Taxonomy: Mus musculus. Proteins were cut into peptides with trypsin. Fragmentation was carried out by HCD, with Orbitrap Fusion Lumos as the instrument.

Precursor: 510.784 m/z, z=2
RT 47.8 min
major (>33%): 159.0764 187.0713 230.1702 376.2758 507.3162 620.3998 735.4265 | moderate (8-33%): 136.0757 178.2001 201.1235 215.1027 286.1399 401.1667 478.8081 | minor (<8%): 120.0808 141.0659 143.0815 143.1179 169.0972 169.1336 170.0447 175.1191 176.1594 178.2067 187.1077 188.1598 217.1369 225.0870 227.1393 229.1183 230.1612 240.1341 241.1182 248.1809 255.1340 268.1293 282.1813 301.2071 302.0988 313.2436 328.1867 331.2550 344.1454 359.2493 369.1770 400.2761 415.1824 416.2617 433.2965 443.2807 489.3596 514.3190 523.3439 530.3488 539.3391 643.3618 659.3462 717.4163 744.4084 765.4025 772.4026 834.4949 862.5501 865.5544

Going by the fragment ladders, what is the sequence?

Taking the precursor at m/z 510.784 with its charge of 2+, we get a neutral mass of 1019.553 Da.

Reading from the C-terminal end, the y series starts at water plus a proton (19.018):
y1 376.2758: +357.2580 = K(+229.16)
y2 507.3162: +131.0404 = M
y3 620.3998: +113.0836 = L/I
y4 735.4265: +115.0267 = D
y5 834.4949: +99.0684 = V
Last y -> MH+ (whole peptide): 186.07 = a gap that may be W, or A + D, or E + G (this step gives no order)

The b series is read from the N-terminus and starts from a proton (1.007):
b? 187.0713: +186.0640 = a gap that may be W, or A + D, or E + G (this step gives no order)
b? 286.1399: +99.0686 = V
b? 401.1667: +115.0268 = D
From the last b ion up to MH+ less water: 601.38 = a stretch of undetermined residues

From these steps alone: <gap 186.0640>VDLMK(+229.16). Leu and Ile weigh the same, so both are written L.

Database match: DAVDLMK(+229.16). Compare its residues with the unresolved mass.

The gap of 186.0640 is DA, calculated 186.064.
Calculated mass 1019.552 Da; observed 1019.553 Da.

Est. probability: 95%
Peak identities: a2 159.0764, b2 187.0713, VD-CO internal 187.1077, DL-CO internal 201.1235, VD internal 215.1027, DL internal 229.1183, cleaved tag 230.1702, b3-H2O 268.1293, b3 286.1399, VDL internal 328.1867, y1-NH3 359.2493, y1 376.2758, b4 401.1667, y2 507.3162, y3 620.3998, y4-H2O 717.4163, y4 735.4265, y5 834.4949